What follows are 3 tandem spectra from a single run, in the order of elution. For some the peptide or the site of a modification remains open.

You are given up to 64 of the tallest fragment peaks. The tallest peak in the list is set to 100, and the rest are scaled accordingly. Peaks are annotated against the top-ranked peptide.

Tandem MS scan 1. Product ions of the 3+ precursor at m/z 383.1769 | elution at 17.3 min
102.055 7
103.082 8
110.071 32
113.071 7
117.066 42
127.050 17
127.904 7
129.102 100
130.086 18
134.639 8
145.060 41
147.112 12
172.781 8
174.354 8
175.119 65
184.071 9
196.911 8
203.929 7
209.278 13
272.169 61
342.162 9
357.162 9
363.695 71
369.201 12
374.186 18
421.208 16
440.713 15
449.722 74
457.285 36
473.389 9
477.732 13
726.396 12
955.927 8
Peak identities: no ion series assigned
Best hit: no confident match

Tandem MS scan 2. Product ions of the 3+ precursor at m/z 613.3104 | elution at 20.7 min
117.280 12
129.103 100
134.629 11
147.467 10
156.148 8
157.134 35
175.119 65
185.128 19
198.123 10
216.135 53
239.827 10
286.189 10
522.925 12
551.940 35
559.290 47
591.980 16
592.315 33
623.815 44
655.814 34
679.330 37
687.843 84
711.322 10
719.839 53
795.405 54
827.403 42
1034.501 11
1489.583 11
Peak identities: no ion series assigned
Best hit: unidentified

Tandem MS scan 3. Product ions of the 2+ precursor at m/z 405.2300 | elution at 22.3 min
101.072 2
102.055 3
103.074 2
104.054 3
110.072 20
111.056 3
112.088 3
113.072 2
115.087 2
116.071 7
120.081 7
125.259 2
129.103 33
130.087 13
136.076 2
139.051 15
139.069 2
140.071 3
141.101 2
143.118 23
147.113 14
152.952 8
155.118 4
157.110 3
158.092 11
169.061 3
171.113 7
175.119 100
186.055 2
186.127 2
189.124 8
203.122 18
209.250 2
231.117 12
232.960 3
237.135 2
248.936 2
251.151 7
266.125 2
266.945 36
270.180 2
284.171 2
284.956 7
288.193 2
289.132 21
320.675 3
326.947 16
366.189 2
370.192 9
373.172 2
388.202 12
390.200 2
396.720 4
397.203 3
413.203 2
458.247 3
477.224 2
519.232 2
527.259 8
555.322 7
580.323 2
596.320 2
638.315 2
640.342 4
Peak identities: no ion series assigned
Best hit: unidentified

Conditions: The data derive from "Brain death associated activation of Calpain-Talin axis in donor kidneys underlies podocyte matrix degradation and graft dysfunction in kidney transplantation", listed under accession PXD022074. Source species: Homo sapiens. The sample: run type: fraction series; material: kidney cortex biopsy, pooled; fraction: gel slice 15. Cleavage enzyme: trypsin. Recorded on Q Exactive HF.